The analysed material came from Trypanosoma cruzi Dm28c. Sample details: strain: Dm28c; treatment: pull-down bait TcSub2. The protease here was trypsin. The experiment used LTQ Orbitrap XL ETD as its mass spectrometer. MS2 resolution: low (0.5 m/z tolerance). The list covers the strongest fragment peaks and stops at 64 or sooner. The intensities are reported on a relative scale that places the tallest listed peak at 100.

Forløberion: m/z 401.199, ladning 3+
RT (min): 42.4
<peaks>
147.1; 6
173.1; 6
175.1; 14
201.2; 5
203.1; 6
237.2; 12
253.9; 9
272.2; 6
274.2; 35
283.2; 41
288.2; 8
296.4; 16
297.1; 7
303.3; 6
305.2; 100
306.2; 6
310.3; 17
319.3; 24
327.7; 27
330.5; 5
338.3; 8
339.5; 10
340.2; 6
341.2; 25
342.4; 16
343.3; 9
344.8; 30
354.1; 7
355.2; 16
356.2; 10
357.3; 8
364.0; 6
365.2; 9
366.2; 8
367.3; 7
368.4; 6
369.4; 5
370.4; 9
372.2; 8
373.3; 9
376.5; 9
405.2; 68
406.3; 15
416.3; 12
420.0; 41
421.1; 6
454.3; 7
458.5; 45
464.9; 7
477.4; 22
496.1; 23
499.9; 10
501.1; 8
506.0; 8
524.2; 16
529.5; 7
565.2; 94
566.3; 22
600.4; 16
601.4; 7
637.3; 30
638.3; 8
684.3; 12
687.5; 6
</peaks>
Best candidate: SLHDALC[Carbamidomethyl]MVR
Assignment confidence: very strong, 99%
Mods: carbamidomethylation on C7
Theoretical neutral mass: 1200.5743 Da
Share of listed intensity explained: 39%
Bonds covered: 7 of 9
From protein: T-complex protein 1 subunit epsilon (TCDM_04420, V5DHJ5)
Residues: 397-406
Protein's organism: Trypanosoma cruzi
Order not fixed by the main ion series: S1-L2, D4-A5
Annotation:
| m/z | ion |
|---|---|
| 173.1 | a2 |
| 175.1 | y1 |
| 201.2 | b2 |
| 203.1 | y3^2 |
| 274.2 | y2 |
| 283.2 | y4^2 |
| 310.3 | b6-H2O^2 or a3 |
| 319.3 | b6^2 |
| 338.3 | b3 |
| 405.2 | y3 |
| 406.3 | y3 iso1 |
| 464.9 | b8^2 |
| 524.2 | b5 |
| 565.2 | y4 |
| 566.3 | y4 iso1 |
| 637.3 | b6 |
| 638.3 | b6 iso1 |